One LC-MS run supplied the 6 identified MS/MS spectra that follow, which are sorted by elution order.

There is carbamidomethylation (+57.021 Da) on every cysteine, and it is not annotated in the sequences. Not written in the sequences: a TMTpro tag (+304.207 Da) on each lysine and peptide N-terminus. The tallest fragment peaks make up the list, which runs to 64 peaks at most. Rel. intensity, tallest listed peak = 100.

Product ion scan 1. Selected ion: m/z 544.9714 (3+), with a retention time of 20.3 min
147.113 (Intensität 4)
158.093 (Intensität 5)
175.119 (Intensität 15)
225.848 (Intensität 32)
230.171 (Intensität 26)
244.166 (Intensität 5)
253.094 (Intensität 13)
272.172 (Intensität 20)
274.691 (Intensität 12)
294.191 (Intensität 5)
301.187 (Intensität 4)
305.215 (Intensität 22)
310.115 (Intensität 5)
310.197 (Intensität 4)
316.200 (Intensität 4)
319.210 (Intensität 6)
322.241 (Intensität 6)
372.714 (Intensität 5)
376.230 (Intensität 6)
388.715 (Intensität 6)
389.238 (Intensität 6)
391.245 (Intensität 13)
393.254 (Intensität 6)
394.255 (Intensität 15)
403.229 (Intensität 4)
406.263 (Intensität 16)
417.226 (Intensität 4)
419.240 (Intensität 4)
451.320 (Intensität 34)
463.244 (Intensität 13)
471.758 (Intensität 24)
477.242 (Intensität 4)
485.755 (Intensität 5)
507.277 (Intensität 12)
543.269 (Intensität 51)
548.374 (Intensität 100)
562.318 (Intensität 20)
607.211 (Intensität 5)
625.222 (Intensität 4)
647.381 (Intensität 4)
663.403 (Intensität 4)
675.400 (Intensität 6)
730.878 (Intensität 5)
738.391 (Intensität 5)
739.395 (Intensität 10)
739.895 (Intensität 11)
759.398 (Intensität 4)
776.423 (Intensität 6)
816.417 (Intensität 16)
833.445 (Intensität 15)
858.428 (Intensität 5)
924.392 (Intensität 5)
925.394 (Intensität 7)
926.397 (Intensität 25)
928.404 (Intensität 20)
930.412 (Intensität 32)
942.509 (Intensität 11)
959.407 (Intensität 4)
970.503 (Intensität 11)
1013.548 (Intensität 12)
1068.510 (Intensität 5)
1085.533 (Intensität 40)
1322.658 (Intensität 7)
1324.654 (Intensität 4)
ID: RGEEGHDPK (0.99)
Protein match: Heterogeneous nuclear ribonucleoprotein A3 (Hnrnpa3, Q6URK4); Precursor neutral mass: 1631.892 Da
Ions assigned:
147.113 (Intensität 4) [?]
158.093 (Intensität 5) [?]
175.119 (Intensität 15) [?]
225.848 (Intensität 32) [?]
230.171 (Intensität 26) [?]
244.166 (Intensität 5) [?]
253.094 (Intensität 13) [?]
272.172 (Intensität 20) [?]
274.691 (Intensität 12) [y2^2+]
294.191 (Intensität 5) [?]
301.187 (Intensität 4) [?]
305.215 (Intensität 22) [tag ion]
310.115 (Intensität 5) [internal GHD]
310.197 (Intensität 4) [?]
316.200 (Intensität 4) [?]
319.210 (Intensität 6) [?]
322.241 (Intensität 6) [?]
372.714 (Intensität 5) [?]
376.230 (Intensität 6) [?]
388.715 (Intensität 6) [b4^2+]
389.238 (Intensität 6) [?]
391.245 (Intensität 13) [?]
393.254 (Intensität 6) [?]
394.255 (Intensität 15) [?]
403.229 (Intensität 4) [?]
406.263 (Intensität 16) [?]
417.226 (Intensität 4) [b5^2+]
419.240 (Intensität 4) [?]
451.320 (Intensität 34) [y1]
463.244 (Intensität 13) [?]
471.758 (Intensität 24) [?]
477.242 (Intensität 4) [b6-17^2+]
485.755 (Intensität 5) [b6^2+]
507.277 (Intensität 12) [?]
543.269 (Intensität 51) [b7^2+]
548.374 (Intensität 100) [y2]
562.318 (Intensität 20) [?]
607.211 (Intensität 5) [?]
625.222 (Intensität 4) [?]
647.381 (Intensität 4) [b3]
663.403 (Intensität 4) [y3]
675.400 (Intensität 6) [?]
730.878 (Intensität 5) [?]
738.391 (Intensität 5) [?]
739.395 (Intensität 10) [?]
739.895 (Intensität 11) [?]
759.398 (Intensität 4) [b4-17]
776.423 (Intensität 6) [b4]
816.417 (Intensität 16) [b5-17]
833.445 (Intensität 15) [b5]
858.428 (Intensität 5) [?]
924.392 (Intensität 5) [?]
925.394 (Intensität 7) [?]
926.397 (Intensität 25) [?]
928.404 (Intensität 20) [?]
930.412 (Intensität 32) [?]
942.509 (Intensität 11) [a6]
959.407 (Intensität 4) [?]
970.503 (Intensität 11) [b6]
1013.548 (Intensität 12) [?]
1068.510 (Intensität 5) [b7-17]
1085.533 (Intensität 40) [b7]
1322.658 (Intensität 7) [?]
1324.654 (Intensität 4) [?]

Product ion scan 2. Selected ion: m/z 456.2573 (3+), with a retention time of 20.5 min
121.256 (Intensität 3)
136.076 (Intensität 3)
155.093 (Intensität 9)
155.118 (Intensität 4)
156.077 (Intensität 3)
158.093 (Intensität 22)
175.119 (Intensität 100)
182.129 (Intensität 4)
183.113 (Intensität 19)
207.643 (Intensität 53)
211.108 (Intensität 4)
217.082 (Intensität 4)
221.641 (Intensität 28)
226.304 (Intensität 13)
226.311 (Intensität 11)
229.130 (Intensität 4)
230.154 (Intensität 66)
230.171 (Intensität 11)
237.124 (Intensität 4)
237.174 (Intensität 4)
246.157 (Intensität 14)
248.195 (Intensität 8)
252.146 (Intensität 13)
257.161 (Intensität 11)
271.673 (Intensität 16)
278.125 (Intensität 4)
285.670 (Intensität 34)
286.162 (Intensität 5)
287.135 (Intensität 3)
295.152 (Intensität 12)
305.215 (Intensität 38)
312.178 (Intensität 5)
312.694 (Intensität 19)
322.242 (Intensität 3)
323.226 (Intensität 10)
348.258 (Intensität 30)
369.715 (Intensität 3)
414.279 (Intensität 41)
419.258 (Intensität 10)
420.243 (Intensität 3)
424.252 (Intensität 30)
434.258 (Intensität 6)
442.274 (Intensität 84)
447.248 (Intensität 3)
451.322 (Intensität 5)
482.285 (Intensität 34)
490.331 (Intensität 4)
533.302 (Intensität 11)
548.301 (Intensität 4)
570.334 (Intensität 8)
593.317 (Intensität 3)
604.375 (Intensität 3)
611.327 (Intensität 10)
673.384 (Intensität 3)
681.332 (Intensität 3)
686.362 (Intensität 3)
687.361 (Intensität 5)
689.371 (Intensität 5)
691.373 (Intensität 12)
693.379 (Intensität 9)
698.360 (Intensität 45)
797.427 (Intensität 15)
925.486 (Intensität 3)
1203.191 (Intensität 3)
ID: HQVSEGLHR (0.99)
Protein match: Cadherin-15 (Cdh15, Q75NI5); Precursor neutral mass: 1365.750 Da
Ions assigned:
121.256 (Intensität 3) [?]
136.076 (Intensität 3) [?]
155.093 (Intensität 9) [?]
155.118 (Intensität 4) [?]
156.077 (Intensität 3) [?]
158.093 (Intensität 22) [y1-17]
175.119 (Intensität 100) [y1]
182.129 (Intensität 4) [?]
183.113 (Intensität 19) [?]
207.643 (Intensität 53) [?]
211.108 (Intensität 4) [?]
217.082 (Intensität 4) [internal SE]
221.641 (Intensität 28) [b1^2+]
226.304 (Intensität 13) [?]
226.311 (Intensität 11) [?]
229.130 (Intensität 4) [?]
230.154 (Intensität 66) [?]
230.171 (Intensität 11) [?]
237.124 (Intensität 4) [?]
237.174 (Intensität 4) [?]
246.157 (Intensität 14) [?]
248.195 (Intensität 8) [?]
252.146 (Intensität 13) [?]
257.161 (Intensität 11) [?]
271.673 (Intensität 16) [?]
278.125 (Intensität 4) [?]
285.670 (Intensität 34) [b2^2+]
286.162 (Intensität 5) [?]
287.135 (Intensität 3) [?]
295.152 (Intensität 12) [y2-17]
305.215 (Intensität 38) [tag ion]
312.178 (Intensität 5) [y2]
312.694 (Intensität 19) [?]
322.242 (Intensität 3) [?]
323.226 (Intensität 10) [?]
348.258 (Intensität 30) [?]
369.715 (Intensität 3) [b4-18^2+]
414.279 (Intensität 41) [a1]
419.258 (Intensität 10) [?]
420.243 (Intensität 3) [?]
424.252 (Intensität 30) [?]
434.258 (Intensität 6) [?]
442.274 (Intensität 84) [b1]
447.248 (Intensität 3) [?]
451.322 (Intensität 5) [?]
482.285 (Intensität 34) [y4]
490.331 (Intensität 4) [?]
533.302 (Intensität 11) [?]
548.301 (Intensität 4) [?]
570.334 (Intensität 8) [b2]
593.317 (Intensität 3) [y5-18]
604.375 (Intensität 3) [?]
611.327 (Intensität 10) [y5]
673.384 (Intensität 3) [?]
681.332 (Intensität 3) [y6-17]
686.362 (Intensität 3) [?]
687.361 (Intensität 5) [?]
689.371 (Intensität 5) [?]
691.373 (Intensität 12) [?]
693.379 (Intensität 9) [?]
698.360 (Intensität 45) [y6]
797.427 (Intensität 15) [y7]
925.486 (Intensität 3) [y8]
1203.191 (Intensität 3) [?]

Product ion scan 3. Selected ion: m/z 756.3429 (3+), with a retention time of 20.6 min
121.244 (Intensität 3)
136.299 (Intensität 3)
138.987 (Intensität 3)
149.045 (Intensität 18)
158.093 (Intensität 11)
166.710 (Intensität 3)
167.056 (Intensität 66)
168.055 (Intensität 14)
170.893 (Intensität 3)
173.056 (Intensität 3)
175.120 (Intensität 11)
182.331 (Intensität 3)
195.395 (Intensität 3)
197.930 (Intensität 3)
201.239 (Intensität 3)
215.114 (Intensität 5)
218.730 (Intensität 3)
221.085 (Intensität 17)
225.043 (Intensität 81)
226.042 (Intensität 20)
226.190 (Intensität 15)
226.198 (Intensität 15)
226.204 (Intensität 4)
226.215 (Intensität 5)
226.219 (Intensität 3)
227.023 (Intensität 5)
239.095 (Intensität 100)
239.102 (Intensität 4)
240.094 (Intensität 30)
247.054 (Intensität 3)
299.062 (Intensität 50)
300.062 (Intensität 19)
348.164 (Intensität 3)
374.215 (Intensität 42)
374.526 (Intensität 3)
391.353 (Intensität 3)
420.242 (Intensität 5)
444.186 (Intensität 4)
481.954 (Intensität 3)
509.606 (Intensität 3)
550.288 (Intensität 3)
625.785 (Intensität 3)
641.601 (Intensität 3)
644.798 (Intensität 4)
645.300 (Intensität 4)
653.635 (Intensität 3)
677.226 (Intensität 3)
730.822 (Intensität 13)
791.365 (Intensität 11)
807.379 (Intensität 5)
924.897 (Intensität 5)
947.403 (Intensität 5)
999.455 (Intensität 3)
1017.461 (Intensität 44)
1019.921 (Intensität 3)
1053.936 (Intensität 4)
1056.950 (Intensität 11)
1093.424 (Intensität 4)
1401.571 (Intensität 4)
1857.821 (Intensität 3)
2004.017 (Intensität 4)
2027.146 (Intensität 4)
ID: DQGSDGDRDPETGSGDAAGR (0.90)
Precursor neutral mass: 2266.007 Da
Ions assigned:
121.244 (Intensität 3) [?]
136.299 (Intensität 3) [?]
138.987 (Intensität 3) [?]
149.045 (Intensität 18) [?]
158.093 (Intensität 11) [y1-17]
166.710 (Intensität 3) [?]
167.056 (Intensität 66) [?]
168.055 (Intensität 14) [?]
170.893 (Intensität 3) [?]
173.056 (Intensität 3) [?]
175.120 (Intensität 11) [y1]
182.331 (Intensität 3) [?]
195.395 (Intensität 3) [?]
197.930 (Intensität 3) [?]
201.239 (Intensität 3) [?]
215.114 (Intensität 5) [y2-17]
218.730 (Intensität 3) [?]
221.085 (Intensität 17) [?]
225.043 (Intensität 81) [?]
226.042 (Intensität 20) [?]
226.190 (Intensität 15) [?]
226.198 (Intensität 15) [?]
226.204 (Intensität 4) [?]
226.215 (Intensität 5) [?]
226.219 (Intensität 3) [?]
227.023 (Intensität 5) [?]
239.095 (Intensität 100) [?]
239.102 (Intensität 4) [?]
240.094 (Intensität 30) [?]
247.054 (Intensität 3) [?]
299.062 (Intensität 50) [?]
300.062 (Intensität 19) [?]
348.164 (Intensität 3) [?]
374.215 (Intensität 42) [y4]
374.526 (Intensität 3) [?]
391.353 (Intensität 3) [?]
420.242 (Intensität 5) [b1]
444.186 (Intensität 4) [internal DGDR]
481.954 (Intensität 3) [?]
509.606 (Intensität 3) [?]
550.288 (Intensität 3) [?]
625.785 (Intensität 3) [b9^2+]
641.601 (Intensität 3) [?]
644.798 (Intensität 4) [y13^2+]
645.300 (Intensität 4) [y13^2+ isotope]
653.635 (Intensität 3) [?]
677.226 (Intensität 3) [?]
730.822 (Intensität 13) [y15^2+]
791.365 (Intensität 11) [y9]
807.379 (Intensität 5) [b5]
924.897 (Intensität 5) [?]
947.403 (Intensität 5) [b16^2+]
999.455 (Intensität 3) [y11-18]
1017.461 (Intensität 44) [y11]
1019.921 (Intensität 3) [?]
1053.936 (Intensität 4) [?]
1056.950 (Intensität 11) [?]
1093.424 (Intensität 4) [?]
1401.571 (Intensität 4) [?]
1857.821 (Intensität 3) [?]
2004.017 (Intensität 4) [?]
2027.146 (Intensität 4) [?]

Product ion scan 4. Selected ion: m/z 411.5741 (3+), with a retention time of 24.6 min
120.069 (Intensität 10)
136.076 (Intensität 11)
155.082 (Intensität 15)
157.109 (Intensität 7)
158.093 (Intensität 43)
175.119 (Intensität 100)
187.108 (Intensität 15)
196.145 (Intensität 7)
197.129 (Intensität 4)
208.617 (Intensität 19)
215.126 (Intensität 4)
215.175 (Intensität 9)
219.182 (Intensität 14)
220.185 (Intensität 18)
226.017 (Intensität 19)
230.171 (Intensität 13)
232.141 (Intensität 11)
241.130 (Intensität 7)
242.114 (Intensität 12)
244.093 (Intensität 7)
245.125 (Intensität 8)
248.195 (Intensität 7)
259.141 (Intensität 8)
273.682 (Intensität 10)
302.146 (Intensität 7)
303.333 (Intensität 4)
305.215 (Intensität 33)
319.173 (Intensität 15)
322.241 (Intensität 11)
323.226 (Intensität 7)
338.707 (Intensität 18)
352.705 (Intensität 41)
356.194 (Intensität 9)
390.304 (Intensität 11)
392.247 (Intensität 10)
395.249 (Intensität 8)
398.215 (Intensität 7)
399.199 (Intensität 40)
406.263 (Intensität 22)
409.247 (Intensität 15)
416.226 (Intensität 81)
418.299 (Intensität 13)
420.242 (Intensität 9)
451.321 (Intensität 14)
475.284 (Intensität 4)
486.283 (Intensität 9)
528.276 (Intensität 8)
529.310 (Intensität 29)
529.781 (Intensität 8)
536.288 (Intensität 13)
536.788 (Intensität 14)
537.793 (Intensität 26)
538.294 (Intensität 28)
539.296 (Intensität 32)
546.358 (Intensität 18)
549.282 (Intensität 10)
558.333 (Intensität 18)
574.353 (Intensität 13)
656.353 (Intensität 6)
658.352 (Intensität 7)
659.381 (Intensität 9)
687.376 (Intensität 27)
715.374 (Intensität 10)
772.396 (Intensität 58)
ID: RGGELPGSR (0.99)
Protein match: PHD finger protein 24 (Phf24, A0A8I6GMB9); Precursor neutral mass: 1231.700 Da
Ions assigned:
120.069 (Intensität 10) [?]
136.076 (Intensität 11) [?]
155.082 (Intensität 15) [internal PG]
157.109 (Intensität 7) [y1-18]
158.093 (Intensität 43) [y1-17]
175.119 (Intensität 100) [y1]
187.108 (Intensität 15) [?]
196.145 (Intensität 7) [?]
197.129 (Intensität 4) [?]
208.617 (Intensität 19) [y4^2+]
215.126 (Intensität 4) [?]
215.175 (Intensität 9) [?]
219.182 (Intensität 14) [?]
220.185 (Intensität 18) [?]
226.017 (Intensität 19) [?]
230.171 (Intensität 13) [?]
232.141 (Intensität 11) [?]
241.130 (Intensität 7) [?]
242.114 (Intensität 12) [internal PGS]
244.093 (Intensität 7) [internal GGE]
245.125 (Intensität 8) [y2-17]
248.195 (Intensität 7) [?]
259.141 (Intensität 8) [?]
273.682 (Intensität 10) [?]
302.146 (Intensität 7) [y3-17]
303.333 (Intensität 4) [?]
305.215 (Intensität 33) [tag ion]
319.173 (Intensität 15) [y3]
322.241 (Intensität 11) [?]
323.226 (Intensität 7) [?]
338.707 (Intensität 18) [?]
352.705 (Intensität 41) [b4^2+]
356.194 (Intensität 9) [?]
390.304 (Intensität 11) [?]
392.247 (Intensität 10) [?]
395.249 (Intensität 8) [?]
398.215 (Intensität 7) [y4-18]
399.199 (Intensität 40) [y4-17]
406.263 (Intensität 22) [?]
409.247 (Intensität 15) [b5^2+]
416.226 (Intensität 81) [y4]
418.299 (Intensität 13) [?]
420.242 (Intensität 9) [?]
451.321 (Intensität 14) [?]
475.284 (Intensität 4) [?]
486.283 (Intensität 9) [b7^2+]
528.276 (Intensität 8) [?]
529.310 (Intensität 29) [y5]
529.781 (Intensität 8) [?]
536.288 (Intensität 13) [?]
536.788 (Intensität 14) [?]
537.793 (Intensität 26) [?]
538.294 (Intensität 28) [?]
539.296 (Intensität 32) [?]
546.358 (Intensität 18) [?]
549.282 (Intensität 10) [?]
558.333 (Intensität 18) [b3-17]
574.353 (Intensität 13) [?]
656.353 (Intensität 6) [?]
658.352 (Intensität 7) [y6]
659.381 (Intensität 9) [?]
687.376 (Intensität 27) [b4-17]
715.374 (Intensität 10) [y7]
772.396 (Intensität 58) [y8]

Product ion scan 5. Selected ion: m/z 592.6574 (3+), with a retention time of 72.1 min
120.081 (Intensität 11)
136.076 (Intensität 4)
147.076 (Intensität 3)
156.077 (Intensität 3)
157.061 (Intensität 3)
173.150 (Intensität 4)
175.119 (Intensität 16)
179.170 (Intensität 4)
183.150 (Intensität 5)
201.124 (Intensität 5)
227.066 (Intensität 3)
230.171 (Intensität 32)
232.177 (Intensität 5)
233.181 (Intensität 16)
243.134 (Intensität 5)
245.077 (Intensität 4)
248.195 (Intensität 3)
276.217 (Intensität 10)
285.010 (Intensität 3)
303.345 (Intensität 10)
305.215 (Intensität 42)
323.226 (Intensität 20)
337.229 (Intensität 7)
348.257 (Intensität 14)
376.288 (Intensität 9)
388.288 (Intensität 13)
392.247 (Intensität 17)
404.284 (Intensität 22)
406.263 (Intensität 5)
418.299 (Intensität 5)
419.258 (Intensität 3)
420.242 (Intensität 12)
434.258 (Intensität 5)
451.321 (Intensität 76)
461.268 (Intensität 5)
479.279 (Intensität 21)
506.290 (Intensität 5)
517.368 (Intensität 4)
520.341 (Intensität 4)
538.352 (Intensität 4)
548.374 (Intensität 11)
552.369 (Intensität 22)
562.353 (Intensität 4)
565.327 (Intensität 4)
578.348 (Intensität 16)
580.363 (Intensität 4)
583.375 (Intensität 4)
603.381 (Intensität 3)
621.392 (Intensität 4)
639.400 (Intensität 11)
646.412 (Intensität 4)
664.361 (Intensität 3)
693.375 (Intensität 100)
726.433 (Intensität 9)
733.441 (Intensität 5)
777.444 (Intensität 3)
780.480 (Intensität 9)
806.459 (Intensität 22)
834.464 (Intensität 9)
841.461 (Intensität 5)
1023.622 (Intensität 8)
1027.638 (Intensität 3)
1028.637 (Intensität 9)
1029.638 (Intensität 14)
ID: SSVDLEDSSTK (0.99)
Precursor neutral mass: 1774.950 Da
Ions assigned:
120.081 (Intensität 11) [?]
136.076 (Intensität 4) [?]
147.076 (Intensität 3) [?]
156.077 (Intensität 3) [?]
157.061 (Intensität 3) [?]
173.150 (Intensität 4) [?]
175.119 (Intensität 16) [?]
179.170 (Intensität 4) [?]
183.150 (Intensität 5) [?]
201.124 (Intensität 5) [?]
227.066 (Intensität 3) [internal ED-18]
230.171 (Intensität 32) [?]
232.177 (Intensität 5) [?]
233.181 (Intensität 16) [?]
243.134 (Intensität 5) [internal LE]
245.077 (Intensität 4) [internal ED]
248.195 (Intensität 3) [?]
276.217 (Intensität 10) [?]
285.010 (Intensität 3) [?]
303.345 (Intensität 10) [?]
305.215 (Intensität 42) [tag ion]
323.226 (Intensität 20) [?]
337.229 (Intensität 7) [?]
348.257 (Intensität 14) [?]
376.288 (Intensität 9) [?]
388.288 (Intensität 13) [?]
392.247 (Intensität 17) [b1]
404.284 (Intensität 22) [?]
406.263 (Intensität 5) [?]
418.299 (Intensität 5) [?]
419.258 (Intensität 3) [?]
420.242 (Intensität 12) [?]
434.258 (Intensität 5) [?]
451.321 (Intensität 76) [y1]
461.268 (Intensität 5) [b2-18]
479.279 (Intensität 21) [b2]
506.290 (Intensität 5) [?]
517.368 (Intensität 4) [?]
520.341 (Intensität 4) [?]
538.352 (Intensität 4) [?]
548.374 (Intensität 11) [?]
552.369 (Intensität 22) [y2]
562.353 (Intensität 4) [?]
565.327 (Intensität 4) [?]
578.348 (Intensität 16) [b3]
580.363 (Intensität 4) [?]
583.375 (Intensität 4) [?]
603.381 (Intensität 3) [?]
621.392 (Intensität 4) [y3-18]
639.400 (Intensität 11) [y3]
646.412 (Intensität 4) [?]
664.361 (Intensität 3) [?]
693.375 (Intensität 100) [b4]
726.433 (Intensität 9) [y4]
733.441 (Intensität 5) [?]
777.444 (Intensität 3) [?]
780.480 (Intensität 9) [?]
806.459 (Intensität 22) [b5]
834.464 (Intensität 9) [?]
841.461 (Intensität 5) [y5]
1023.622 (Intensität 8) [?]
1027.638 (Intensität 3) [?]
1028.637 (Intensität 9) [?]
1029.638 (Intensität 14) [?]

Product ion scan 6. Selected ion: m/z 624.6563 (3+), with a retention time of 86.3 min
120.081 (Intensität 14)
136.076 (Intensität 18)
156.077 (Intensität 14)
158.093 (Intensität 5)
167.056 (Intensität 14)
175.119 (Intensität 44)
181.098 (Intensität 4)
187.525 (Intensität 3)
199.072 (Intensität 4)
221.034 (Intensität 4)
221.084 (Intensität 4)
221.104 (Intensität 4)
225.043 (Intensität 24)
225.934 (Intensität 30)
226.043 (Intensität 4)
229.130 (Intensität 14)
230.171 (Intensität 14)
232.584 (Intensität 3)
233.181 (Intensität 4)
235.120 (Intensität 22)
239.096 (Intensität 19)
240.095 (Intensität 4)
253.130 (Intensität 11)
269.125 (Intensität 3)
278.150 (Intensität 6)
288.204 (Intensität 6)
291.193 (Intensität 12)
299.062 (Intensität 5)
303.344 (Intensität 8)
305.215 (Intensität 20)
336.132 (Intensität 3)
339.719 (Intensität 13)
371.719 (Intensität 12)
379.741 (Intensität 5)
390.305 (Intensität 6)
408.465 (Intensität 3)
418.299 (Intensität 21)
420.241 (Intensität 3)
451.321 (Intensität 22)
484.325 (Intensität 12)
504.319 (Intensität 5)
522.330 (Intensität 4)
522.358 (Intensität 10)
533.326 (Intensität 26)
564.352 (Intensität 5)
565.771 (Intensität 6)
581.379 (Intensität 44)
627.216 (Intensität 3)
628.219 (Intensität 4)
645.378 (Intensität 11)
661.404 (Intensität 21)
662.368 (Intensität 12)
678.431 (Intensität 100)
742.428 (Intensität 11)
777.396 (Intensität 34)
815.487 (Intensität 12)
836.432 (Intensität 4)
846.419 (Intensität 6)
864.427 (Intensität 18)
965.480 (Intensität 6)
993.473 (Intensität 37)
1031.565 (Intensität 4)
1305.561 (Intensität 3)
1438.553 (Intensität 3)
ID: LDEDSEHPPM(ox)ILR (0.99)
Protein match: WD repeat domain phosphoinositide-interacting protein 2 (Wipi2, Q6AY57); Precursor neutral mass: 1870.947 Da
Ions assigned:
120.081 (Intensität 14) [?]
136.076 (Intensität 18) [?]
156.077 (Intensität 14) [?]
158.093 (Intensität 5) [y1-17]
167.056 (Intensität 14) [?]
175.119 (Intensität 44) [y1]
181.098 (Intensität 4) [?]
187.525 (Intensität 3) [?]
199.072 (Intensität 4) [?]
221.034 (Intensität 4) [?]
221.084 (Intensität 4) [?]
221.104 (Intensität 4) [?]
225.043 (Intensität 24) [?]
225.934 (Intensität 30) [?]
226.043 (Intensität 4) [?]
229.130 (Intensität 14) [?]
230.171 (Intensität 14) [?]
232.584 (Intensität 3) [?]
233.181 (Intensität 4) [?]
235.120 (Intensität 22) [?]
239.096 (Intensität 19) [?]
240.095 (Intensität 4) [?]
253.130 (Intensität 11) [?]
269.125 (Intensität 3) [?]
278.150 (Intensität 6) [?]
288.204 (Intensität 6) [y2]
291.193 (Intensität 12) [?]
299.062 (Intensität 5) [?]
303.344 (Intensität 8) [?]
305.215 (Intensität 20) [tag ion]
336.132 (Intensität 3) [?]
339.719 (Intensität 13) [y6-64^2+]
371.719 (Intensität 12) [y6^2+]
379.741 (Intensität 5) [?]
390.305 (Intensität 6) [a1]
408.465 (Intensität 3) [?]
418.299 (Intensität 21) [b1]
420.241 (Intensität 3) [?]
451.321 (Intensität 22) [?]
484.325 (Intensität 12) [y4-64]
504.319 (Intensität 5) [?]
522.330 (Intensität 4) [?]
522.358 (Intensität 10) [?]
533.326 (Intensität 26) [b2]
564.352 (Intensität 5) [?]
565.771 (Intensität 6) [b7^2+]
581.379 (Intensität 44) [y5-64]
627.216 (Intensität 3) [?]
628.219 (Intensität 4) [?]
645.378 (Intensität 11) [y5]
661.404 (Intensität 21) [?]
662.368 (Intensität 12) [b3]
678.431 (Intensität 100) [y6-64]
742.428 (Intensität 11) [y6]
777.396 (Intensität 34) [b4]
815.487 (Intensität 12) [y7-64]
836.432 (Intensität 4) [a5]
846.419 (Intensität 6) [b5-18]
864.427 (Intensität 18) [b5]
965.480 (Intensität 6) [a6]
993.473 (Intensität 37) [b6]
1031.565 (Intensität 4) [y9-64]
1305.561 (Intensität 3) [?]
1438.553 (Intensität 3) [?]

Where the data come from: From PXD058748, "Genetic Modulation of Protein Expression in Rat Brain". Origin (species): Rattus norvegicus. The sample: material: whole brain. Digestion enzyme: trypsin. Acquisition details: instrument Orbitrap Fusion, fragmentation HCD.